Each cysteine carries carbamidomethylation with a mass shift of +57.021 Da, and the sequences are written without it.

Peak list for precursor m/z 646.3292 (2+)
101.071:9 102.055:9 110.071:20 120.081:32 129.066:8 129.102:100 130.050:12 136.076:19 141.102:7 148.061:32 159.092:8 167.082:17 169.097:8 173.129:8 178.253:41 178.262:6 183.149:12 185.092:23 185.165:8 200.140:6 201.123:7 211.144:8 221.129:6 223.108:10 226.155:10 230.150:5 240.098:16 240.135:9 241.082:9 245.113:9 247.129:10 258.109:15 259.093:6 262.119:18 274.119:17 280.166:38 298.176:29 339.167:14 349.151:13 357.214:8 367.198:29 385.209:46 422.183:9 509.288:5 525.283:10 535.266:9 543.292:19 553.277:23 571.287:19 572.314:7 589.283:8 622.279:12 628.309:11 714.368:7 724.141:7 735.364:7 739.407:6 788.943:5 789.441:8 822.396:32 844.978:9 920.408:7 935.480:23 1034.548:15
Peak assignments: 101.071 = Imm-Q; 102.055 = a1; 240.098 = b2-H2O; 241.082 = y2; 258.109 = b2; 339.167 = b3-H2O; 622.279 = y6; 735.364 = y7; 822.396 = y8; 935.480 = y9; 1034.548 = y10
Candidates, best first:
- EQVISLGPQVAE + a sodium ion in place of a proton (+21.982 Da) (site open) (90%)
Observed mass: 1290.644 Da

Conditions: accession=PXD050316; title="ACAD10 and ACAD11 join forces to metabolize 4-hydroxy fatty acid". The biological source of the sample is Homo sapiens. The peptides come from proteins digested with Glu-C. Precursors were fragmented using HCD; instrument: Orbitrap Fusion Lumos.